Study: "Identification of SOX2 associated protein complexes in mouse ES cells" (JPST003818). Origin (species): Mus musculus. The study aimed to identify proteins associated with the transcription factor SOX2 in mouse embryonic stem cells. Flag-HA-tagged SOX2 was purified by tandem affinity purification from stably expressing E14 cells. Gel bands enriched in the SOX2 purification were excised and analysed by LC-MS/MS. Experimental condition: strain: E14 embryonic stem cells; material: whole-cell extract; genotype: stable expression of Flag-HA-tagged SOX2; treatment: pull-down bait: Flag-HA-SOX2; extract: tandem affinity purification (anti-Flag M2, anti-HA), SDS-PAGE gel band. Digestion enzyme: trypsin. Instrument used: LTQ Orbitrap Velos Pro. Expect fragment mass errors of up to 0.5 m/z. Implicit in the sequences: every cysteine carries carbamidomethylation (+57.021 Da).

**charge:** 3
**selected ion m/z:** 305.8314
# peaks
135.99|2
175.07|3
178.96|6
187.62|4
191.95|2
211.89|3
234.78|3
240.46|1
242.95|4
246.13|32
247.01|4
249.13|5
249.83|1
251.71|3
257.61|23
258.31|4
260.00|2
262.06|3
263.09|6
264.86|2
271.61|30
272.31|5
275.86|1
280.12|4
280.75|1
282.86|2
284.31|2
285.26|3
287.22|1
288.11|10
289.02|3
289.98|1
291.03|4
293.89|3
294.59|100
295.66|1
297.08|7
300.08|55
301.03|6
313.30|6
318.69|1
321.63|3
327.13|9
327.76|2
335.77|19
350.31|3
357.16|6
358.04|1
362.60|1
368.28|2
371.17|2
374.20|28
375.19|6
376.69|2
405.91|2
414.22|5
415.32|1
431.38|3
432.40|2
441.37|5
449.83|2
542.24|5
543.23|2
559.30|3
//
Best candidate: YHLQQAR (confident)
Modified residues: none; Mass error: +0.1 ppm; Bonds covered: 4 of 6; Source protein: Transcription factor E3 (Tfe3, Q64092); Location: 188-194; Precursor neutral mass: 914.472 Da; Stretches of unproven order: Y1-L3
Interpreted peaks: 175.07 [y1], 246.13 [y2], 271.61 [b4++], 300.08 [precursor-H2O+++], 327.13 [b5-NH3++ or b5-H2O++], 335.77 [b5++], 374.20 [y3], 375.19 [y3 13C], 414.22 [b3], 415.32 [b3 13C], 542.24 [b4], 543.23 [b4 13C]